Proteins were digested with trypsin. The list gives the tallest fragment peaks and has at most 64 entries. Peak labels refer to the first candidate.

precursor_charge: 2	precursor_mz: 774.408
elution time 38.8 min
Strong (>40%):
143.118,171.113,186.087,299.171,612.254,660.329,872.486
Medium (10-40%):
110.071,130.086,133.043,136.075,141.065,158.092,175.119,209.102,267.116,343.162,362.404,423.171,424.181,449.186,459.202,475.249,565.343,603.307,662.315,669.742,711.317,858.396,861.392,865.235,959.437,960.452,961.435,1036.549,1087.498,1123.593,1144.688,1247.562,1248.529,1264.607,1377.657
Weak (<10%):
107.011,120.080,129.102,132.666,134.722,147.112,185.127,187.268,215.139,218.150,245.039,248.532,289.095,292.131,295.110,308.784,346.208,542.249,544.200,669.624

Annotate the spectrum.
147.112 y1; 218.150 y2; 346.208 y3; 475.249 y4; 603.307 y5; 660.329 y6; 872.486 y8; 1264.607 y11; 171.113 b2; 129.102 y1-18; 130.086 y1-17; 143.118 a2; 299.171 int(IGQ); 343.162 int(LDN); 136.075 Y immonium

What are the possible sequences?
AVLDNYVIGQEQAK [99%]

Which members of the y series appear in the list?
y1, y2, y3, y4, y5, y6, y8 and y11.

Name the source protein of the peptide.
ATP-dependent Clp protease ATP-binding subunit ClpX (clpX, O25926, Helicobacter pylori), residues 87 to 100.

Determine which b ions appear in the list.
b2.

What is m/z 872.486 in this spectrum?
m/z: 872.486 | Ion: y8 | Description: the last 8 residues (VIGQEQAK), charge 1+